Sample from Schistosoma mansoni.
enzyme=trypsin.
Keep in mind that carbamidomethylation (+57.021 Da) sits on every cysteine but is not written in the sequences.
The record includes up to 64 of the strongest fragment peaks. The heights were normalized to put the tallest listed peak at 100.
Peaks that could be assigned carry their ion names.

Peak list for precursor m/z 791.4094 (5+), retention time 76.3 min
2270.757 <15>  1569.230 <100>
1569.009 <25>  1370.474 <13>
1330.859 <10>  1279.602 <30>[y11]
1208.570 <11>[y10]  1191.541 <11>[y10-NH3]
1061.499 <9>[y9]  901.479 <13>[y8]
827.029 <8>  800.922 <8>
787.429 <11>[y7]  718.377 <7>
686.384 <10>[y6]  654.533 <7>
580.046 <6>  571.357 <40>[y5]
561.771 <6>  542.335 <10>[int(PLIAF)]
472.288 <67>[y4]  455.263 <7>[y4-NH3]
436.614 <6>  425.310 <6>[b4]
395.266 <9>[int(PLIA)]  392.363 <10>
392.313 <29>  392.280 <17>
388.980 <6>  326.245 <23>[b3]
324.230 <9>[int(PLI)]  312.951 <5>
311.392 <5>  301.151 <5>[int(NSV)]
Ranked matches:
* LLVVSDPLSDHQAVYEANSVNVPLIAFCNTDVPLSR (high)
Modifications: only the fixed ones
Theoretical neutral mass: 3952.0041 Da
Precursor error: +1.7 ppm
Share of listed intensity explained: 49%
Backbone bonds with an ion: 10 of 35
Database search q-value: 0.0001
Protein: Small ribosomal subunit protein uS2 (A0A3Q0KTS6)
Protein's organism: Schistosoma mansoni
Observed mass: 3952.011 Da
Order not fixed by the main ion series: L1-V3, S5-I25, P33-R36